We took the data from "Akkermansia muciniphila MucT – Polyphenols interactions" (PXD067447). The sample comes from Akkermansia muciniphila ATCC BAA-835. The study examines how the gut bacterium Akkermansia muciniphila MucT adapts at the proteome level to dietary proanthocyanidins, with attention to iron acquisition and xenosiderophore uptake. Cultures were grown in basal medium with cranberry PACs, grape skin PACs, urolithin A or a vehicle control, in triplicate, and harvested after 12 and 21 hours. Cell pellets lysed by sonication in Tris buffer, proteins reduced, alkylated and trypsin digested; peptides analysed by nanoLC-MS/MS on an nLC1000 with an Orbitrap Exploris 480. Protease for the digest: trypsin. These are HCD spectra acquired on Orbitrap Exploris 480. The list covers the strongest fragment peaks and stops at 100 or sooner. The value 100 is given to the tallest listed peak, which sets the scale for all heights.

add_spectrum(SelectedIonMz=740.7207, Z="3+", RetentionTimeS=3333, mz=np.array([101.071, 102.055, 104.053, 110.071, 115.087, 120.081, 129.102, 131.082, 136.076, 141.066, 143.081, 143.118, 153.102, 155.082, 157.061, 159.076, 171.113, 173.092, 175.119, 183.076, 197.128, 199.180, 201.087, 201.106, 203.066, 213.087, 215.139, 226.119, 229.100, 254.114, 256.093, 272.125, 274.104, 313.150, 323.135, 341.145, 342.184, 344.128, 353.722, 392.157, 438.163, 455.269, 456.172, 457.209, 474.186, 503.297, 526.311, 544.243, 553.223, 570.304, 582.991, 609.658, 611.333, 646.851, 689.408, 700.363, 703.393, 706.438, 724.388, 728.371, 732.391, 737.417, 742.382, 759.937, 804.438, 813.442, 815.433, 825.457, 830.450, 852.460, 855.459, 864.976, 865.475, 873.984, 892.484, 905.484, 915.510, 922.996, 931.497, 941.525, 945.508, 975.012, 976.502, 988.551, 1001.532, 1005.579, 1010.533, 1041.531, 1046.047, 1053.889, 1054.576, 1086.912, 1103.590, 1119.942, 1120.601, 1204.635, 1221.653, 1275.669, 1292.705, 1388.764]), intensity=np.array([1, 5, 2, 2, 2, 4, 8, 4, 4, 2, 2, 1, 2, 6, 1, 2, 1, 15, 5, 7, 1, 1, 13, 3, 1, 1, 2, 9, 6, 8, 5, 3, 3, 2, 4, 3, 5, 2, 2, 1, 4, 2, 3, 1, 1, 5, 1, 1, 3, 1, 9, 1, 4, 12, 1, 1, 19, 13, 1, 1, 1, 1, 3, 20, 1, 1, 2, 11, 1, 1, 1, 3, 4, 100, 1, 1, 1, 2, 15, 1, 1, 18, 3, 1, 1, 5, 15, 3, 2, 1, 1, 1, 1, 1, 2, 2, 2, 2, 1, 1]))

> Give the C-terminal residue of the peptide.
Residue: arginine (R).

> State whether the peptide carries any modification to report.
No, none to report.

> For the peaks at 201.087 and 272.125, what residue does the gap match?
The spacing of 71.038 matches alanine (A), whose residue mass is 71.037.

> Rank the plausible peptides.
EAASDPMLLATDLADYLVRR (99%)

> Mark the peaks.
- a1, 102.06
- imm. M, 104.05
- int AA-CO, 115.09
- int AS-CO, 131.08
- imm. Y, 136.08
- int AS-H2O, 141.07
- int AA, 143.08
- int AS, 159.08
- a2, 173.09
- y1, 175.12
- b2-H2O, 183.08
- b2, 201.09
- int PM-CO, 201.11
- int SD, 203.07
- int DP, 213.09
- int PM, 229.10
- b3-H2O, 254.11
- int ASD-H2O, 256.09
- b3, 272.13
- int ASD, 274.10
- b4-H2O, 341.15
- int PML, 342.18
- int DPM, 344.13
- y5²⁺, 353.72
- int PMLL, 455.27
- b5-H2O, 456.17
- int DPML, 457.21
- b5, 474.19
- y8²⁺, 503.30
- b6-H2O, 553.22
- y10²⁺, 611.33
- y11²⁺, 646.85
- y5-NH3, 689.41
- y12²⁺, 703.39
- y5, 706.44
- y13²⁺, 759.94
- y6-NH3, 804.44
- y14²⁺, 825.46
- y15-H2O²⁺, 864.98
- y15-NH3²⁺, 865.48
- y15²⁺, 873.98
- y16²⁺, 931.50
- y17²⁺, 975.01
- y8-NH3, 988.55
- y18-H2O²⁺, 1001.53
- y8, 1005.58
- y18²⁺, 1010.53
- y19²⁺, 1046.05
- y9-NH3, 1103.59
- y9, 1120.60
- y10-NH3, 1204.64
- y10, 1221.65
- y11-NH3, 1275.67
- y11, 1292.71
- y12-NH3, 1388.76

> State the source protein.
Argininosuccinate lyase (argH, B2UQD9), residues 358 to 377.

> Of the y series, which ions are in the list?
y1, y5, y8, y9, y10, y11, y12, y13, y14, y15, y16, y17, y18 and y19.

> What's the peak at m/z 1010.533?
m/z 1010.533 is identified as y18²⁺, representing the last 18 residues (ASDPMLLATDLADYLVRR), charge 2+.